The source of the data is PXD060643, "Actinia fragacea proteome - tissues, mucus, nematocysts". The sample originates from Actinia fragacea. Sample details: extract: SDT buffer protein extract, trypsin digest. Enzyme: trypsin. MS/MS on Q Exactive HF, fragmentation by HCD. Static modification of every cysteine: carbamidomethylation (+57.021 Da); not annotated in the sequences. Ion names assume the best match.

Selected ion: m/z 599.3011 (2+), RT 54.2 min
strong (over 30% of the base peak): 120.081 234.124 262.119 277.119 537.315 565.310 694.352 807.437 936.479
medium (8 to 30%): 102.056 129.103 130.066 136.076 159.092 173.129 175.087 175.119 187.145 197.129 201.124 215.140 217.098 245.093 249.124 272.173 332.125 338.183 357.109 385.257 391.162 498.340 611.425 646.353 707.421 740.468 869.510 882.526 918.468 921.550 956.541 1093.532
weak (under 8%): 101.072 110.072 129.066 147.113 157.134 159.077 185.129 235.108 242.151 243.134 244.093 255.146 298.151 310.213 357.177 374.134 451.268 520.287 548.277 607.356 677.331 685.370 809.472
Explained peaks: 175.12 is y1 +R, 338.18 is y2 +Y, 451.27 is y3 +L, 565.31 is y4 +N, 694.35 is y5 +E, 807.44 is y6 +L, 936.48 is y7 +E, 262.12 is b2 +NF, 391.16 is b3 +E, 677.33 is y5-NH3, 918.47 is y7-H2O, 245.09 is b2-NH3, 374.13 is b3-NH3, 234.12 is a2, 215.14 is internal-EL-CO, 243.13 is internal-EL, 244.09 is internal-EN, 249.12 is internal-FE-CO, 277.12 is internal-FE, 357.18 is internal-LEN, 102.06 is imm E, 120.08 is imm F, 136.08 is imm Y
Candidate: NFELENLYR
Confidence: 0.99
PTMs: none
Molecular formula: C54H80N14O17
Theoretical neutral mass: 1196.5826 Da
Precursor error: +4.2 ppm
Intensity explained: 60%
Backbone bonds with an ion: 7 of 8
Protein: Major antigen-like (LOC116302482, A0A6P8ILJ0)
Protein positions: 1229-1237
Order not fixed by the main ion series: N1-F2